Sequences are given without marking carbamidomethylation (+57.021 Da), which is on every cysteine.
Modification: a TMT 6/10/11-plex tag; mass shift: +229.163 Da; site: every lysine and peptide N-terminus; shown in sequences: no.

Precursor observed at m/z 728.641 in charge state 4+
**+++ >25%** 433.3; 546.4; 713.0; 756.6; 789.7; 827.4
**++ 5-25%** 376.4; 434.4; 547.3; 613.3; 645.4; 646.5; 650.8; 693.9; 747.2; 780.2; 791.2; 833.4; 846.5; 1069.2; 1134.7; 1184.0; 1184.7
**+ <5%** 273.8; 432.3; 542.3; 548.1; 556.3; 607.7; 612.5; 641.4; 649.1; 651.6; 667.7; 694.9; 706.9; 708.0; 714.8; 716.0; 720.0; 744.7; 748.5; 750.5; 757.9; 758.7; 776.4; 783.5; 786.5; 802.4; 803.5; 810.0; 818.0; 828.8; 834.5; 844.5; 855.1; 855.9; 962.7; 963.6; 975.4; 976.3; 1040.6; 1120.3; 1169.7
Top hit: NETLDATHLAEFHQIEGMVIGK 0.99
Calculated mass: 2910.5315 Da | Intensity explained: 78% | Bond coverage: 12 of 21 | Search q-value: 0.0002 | Species: Paratrimastix pyriformis | Measured neutral mass: 2910.535 Da | Order not shown by the fragments: N1-T3, L4-L9, A10-E11, Q14-I15
Peak labels:
376.4,y(1)
433.3,y(2)
434.4,y(2) M+1
546.4,y(3)
547.3,y(3) M+1
613.3,b(14) 3+ or b(9) 2+
645.4,y(4)
646.5,y(4) M+1
650.8,b(15) 3+
693.9,b(16) 3+
713.0,b(11) 2+
756.6,b(18) 3+
776.4,y(5)
780.2,y(19) 3+
786.5,b(12) 2+
789.7,b(19) 3+
827.4,b(20) 3+
833.4,y(6)
834.5,y(6) M+1
844.5,y(13) 2+
855.1,b(13) 2+
962.7,y(7)
963.6,y(7) M+1
1184.0,b(19) 2+

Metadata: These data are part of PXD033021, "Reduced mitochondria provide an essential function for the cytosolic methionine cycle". The specimen is from Paratrimastix pyriformis. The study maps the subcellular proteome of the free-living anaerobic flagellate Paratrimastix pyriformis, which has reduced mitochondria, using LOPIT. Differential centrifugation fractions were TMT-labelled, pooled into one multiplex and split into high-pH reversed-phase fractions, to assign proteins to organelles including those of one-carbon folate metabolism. Protease used: trypsin. Fragmentation was carried out by CID, with Orbitrap Fusion as the instrument. MS2 resolution: low (0.5 m/z tolerance).